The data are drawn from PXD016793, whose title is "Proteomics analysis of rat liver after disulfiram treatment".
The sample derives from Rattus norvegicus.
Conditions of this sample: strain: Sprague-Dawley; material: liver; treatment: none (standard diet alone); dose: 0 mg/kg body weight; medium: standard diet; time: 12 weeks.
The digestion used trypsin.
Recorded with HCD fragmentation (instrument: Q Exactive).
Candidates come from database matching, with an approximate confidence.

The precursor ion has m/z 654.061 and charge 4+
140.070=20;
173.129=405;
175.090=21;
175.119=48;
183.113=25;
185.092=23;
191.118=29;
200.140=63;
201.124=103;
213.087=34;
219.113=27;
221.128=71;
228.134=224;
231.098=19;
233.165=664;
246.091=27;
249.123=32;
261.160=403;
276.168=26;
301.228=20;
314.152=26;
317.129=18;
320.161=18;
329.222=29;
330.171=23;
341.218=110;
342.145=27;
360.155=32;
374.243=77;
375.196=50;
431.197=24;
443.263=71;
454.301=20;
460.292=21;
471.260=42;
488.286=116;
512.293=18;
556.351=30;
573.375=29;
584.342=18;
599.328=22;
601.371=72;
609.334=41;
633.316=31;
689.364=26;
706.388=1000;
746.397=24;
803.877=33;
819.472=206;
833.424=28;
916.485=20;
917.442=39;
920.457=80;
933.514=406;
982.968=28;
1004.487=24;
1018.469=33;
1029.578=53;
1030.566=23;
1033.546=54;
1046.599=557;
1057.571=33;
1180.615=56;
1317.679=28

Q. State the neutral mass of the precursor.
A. Taking the proton mass 1.00728 off the m/z and then multiplying by 4 gives 2612.215 Da.

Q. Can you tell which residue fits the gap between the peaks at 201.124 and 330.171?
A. The difference is 129.047, which corresponds to glutamate (E), residue mass 129.043.

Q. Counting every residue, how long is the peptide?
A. Length: 22 residues.

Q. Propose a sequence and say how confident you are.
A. SIETFAMNIC[Carbamidomethyl]EHFLSSFSHVTR, 0.99

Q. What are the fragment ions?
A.
y(1) +R: 175.12
y(2) +T: 276.17
y(4) +HV: 512.29
y(5) +S: 599.33
y(6) +F: 746.40
y(7) +S: 833.42
y(8) +S: 920.46
y(9) +L: 1033.55
y(10) +F: 1180.62
y(11) +H: 1317.68
y(13)^2 +C[Carbamidomethyl]E: 803.88
y(15)^2 +NI: 917.44
y(16)^2 +M: 982.97
b(2) +SI: 201.12
b(3) +E: 330.17
b(2)-18: 183.11
a(2): 173.13

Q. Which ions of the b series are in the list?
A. b2 and b3.

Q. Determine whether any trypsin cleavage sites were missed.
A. Zero.

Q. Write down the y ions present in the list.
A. y1, y2, y4, y5, y6, y7, y8, y9, y10, y11, y13, y15 and y16.

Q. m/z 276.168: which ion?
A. Peak at m/z 276.168, assigned y(2): the last 2 residues (TR), charge 1+.